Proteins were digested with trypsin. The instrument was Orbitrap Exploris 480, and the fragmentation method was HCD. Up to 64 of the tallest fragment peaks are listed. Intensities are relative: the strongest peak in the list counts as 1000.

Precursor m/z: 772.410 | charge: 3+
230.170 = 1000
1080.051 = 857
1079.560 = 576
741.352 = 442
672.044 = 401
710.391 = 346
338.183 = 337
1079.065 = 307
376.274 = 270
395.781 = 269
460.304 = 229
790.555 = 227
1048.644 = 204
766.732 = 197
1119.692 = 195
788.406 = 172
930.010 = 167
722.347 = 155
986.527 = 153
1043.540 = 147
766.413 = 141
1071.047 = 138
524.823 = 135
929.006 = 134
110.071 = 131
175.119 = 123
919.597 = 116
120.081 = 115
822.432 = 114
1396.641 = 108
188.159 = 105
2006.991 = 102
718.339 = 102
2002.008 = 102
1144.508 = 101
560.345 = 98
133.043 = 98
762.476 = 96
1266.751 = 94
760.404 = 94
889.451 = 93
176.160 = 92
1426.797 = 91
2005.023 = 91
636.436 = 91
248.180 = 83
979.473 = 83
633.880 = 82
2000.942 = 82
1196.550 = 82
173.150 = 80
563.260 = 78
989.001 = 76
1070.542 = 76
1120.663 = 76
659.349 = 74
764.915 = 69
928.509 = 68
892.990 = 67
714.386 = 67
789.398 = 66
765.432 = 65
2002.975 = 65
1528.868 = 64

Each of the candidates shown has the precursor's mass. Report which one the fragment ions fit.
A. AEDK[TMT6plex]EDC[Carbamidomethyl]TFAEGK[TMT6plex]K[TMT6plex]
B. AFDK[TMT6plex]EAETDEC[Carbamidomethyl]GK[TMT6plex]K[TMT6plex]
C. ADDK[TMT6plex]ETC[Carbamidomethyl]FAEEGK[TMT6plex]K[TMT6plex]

C, peptide ADDK[TMT6plex]ETC[Carbamidomethyl]FAEEGK[TMT6plex]K[TMT6plex]. Matched b and y ion counts: 6 for A, 3 for B and 17 for C.

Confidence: firm
Fragment assignments: y1 376.274, y3 790.555, y3++ 395.781, y4 919.597, y4++ 460.304, y5 1048.644, y5++ 524.823, y6 1119.692, y6++ 560.345, y7 1266.751, y7++ 633.880, y8 1426.797, y11+++ 672.044, y12+++ 710.391, b4 659.349, b5 788.406, b6 889.451, b8 1196.550, b10 1396.641, a5 760.404, p-H2O+++ 766.413, p-NH3+++ 766.732, immonium F 120.081, immonium C(cam) 133.043, intact tag 230.170